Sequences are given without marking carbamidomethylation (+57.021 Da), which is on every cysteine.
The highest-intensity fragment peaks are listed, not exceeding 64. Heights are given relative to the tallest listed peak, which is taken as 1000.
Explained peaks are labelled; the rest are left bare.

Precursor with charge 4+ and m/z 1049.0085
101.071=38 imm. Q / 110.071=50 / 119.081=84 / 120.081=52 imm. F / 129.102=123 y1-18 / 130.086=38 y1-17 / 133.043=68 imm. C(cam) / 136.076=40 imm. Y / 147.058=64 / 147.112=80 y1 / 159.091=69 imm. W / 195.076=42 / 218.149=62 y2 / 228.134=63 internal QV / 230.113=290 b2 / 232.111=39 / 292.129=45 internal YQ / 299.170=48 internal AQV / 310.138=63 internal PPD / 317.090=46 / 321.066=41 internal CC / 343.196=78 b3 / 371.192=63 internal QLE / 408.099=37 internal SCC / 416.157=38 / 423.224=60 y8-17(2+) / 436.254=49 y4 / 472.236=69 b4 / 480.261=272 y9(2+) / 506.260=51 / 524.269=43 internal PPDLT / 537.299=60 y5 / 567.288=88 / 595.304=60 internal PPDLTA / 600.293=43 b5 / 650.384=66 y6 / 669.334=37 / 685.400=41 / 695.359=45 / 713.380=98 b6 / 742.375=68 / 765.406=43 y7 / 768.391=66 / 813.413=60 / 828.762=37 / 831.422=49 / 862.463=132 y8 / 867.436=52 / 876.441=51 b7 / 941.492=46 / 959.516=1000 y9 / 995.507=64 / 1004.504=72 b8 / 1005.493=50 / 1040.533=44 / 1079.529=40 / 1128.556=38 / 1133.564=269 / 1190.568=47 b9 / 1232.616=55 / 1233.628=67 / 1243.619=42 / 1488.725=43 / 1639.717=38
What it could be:
1. TQLEQLYQWAQVK(carb)PNSNQVNLASCCVMPPDLTAFAK (confidence 0.90)
Modified residues: carbamylation on K13 | Molecular formula: C183H286N50O57S3 | Error: -3.1 ppm | Share of listed intensity explained: 66% | Protein: Glutamate--cysteine ligase regulatory subunit (GCLM, P48507) | Residues: 170-205 | Species: Homo sapiens | Neutral mass: 4192.005 Da

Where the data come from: The origin of the sample is Homo sapiens. Experimental condition: run type: fraction series; strain: MHCC97H; material: cells; health: hepatocellular carcinoma; method: Q Exactive, data-dependent LC-MS/MS. Fragmented using HCD.